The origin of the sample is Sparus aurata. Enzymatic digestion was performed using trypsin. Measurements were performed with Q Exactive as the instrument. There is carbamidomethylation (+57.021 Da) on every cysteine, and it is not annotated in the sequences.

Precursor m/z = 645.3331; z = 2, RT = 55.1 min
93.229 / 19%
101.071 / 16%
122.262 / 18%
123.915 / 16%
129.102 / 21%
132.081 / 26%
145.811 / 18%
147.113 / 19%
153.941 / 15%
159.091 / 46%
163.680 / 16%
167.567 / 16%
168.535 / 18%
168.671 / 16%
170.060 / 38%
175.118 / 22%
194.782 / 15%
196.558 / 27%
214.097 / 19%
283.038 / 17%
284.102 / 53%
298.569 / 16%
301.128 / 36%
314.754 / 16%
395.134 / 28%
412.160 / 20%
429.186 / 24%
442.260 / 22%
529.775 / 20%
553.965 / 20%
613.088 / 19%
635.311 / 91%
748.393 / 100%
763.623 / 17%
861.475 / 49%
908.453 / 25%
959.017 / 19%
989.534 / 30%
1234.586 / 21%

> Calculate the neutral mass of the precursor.
By the relation M = (m/z − 1.00728) × 2, M is 1288.652 Da.

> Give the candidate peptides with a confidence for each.
WNQLLSNSTAR
ID confidence: near certain

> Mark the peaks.
175.12: y1, 635.31: y6, 748.39: y7, 861.48: y8, 989.53: y9, 301.13: b2, 429.19: b3, 284.10: b2-NH3, 412.16: b3-NH3, 101.07: immonium Q, 159.09: immonium W

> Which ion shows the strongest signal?
The ion y7 accounts for m/z 748.393: the last 7 residues (LSNSTAR), charge 1+.

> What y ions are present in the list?
y1, y6, y7, y8 and y9.